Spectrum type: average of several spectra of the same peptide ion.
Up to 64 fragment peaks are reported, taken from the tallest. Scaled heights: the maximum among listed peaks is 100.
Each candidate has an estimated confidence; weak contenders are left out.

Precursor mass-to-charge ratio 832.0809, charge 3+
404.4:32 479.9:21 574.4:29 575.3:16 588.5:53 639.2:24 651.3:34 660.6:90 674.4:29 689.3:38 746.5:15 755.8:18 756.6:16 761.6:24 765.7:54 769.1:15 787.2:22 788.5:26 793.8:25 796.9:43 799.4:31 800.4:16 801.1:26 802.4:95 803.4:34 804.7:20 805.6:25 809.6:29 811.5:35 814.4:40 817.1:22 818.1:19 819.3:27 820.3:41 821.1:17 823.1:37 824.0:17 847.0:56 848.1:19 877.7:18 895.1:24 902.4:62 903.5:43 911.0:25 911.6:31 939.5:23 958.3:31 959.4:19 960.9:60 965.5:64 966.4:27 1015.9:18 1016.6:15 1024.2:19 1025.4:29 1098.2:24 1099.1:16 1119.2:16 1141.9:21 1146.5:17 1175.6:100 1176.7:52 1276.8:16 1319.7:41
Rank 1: DPSM(+15.99)QVQRPYTPLYLDANELK, very high
Modified residues: oxidation on M4
Monoisotopic mass: 2493.2210 Da
Explained intensity: 54%
Bond coverage: 11 of 20
Source protein: Uncharacterized FAD-binding protein C17H9.12c (SPAC17H9.12c, O13809)
Protein positions: 84-104
Organism: Schizosaccharomyces pombe
Explained peaks: 574.4: y5, 689.3: y6, 802.4: y7, 965.5: y8, 1175.6: y10, 588.5: y10++, 1276.8: y11, 639.2: y11++, 769.1: y13++, 911.0: y15++, 1098.2: y18++, 1141.9: y19++, 761.6: y19+++, 793.8: y20+++, 674.4: b6, 958.3: b8, 479.9: b8++, 1319.7: b11, 660.6: b11++, 765.7: b13++, 651.3: b11-H2O++, 847.0: b14++ or y14++, 960.9: b16++ or y16++, 803.4: y7 iso1, 959.4: b8 iso1, 966.4: y8 iso1, 1176.7: y10 iso1

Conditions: Taxon: Schizosaccharomyces pombe. Dissociation method: CID. Fragments were measured at unit resolution, so match them within 0.5 m/z.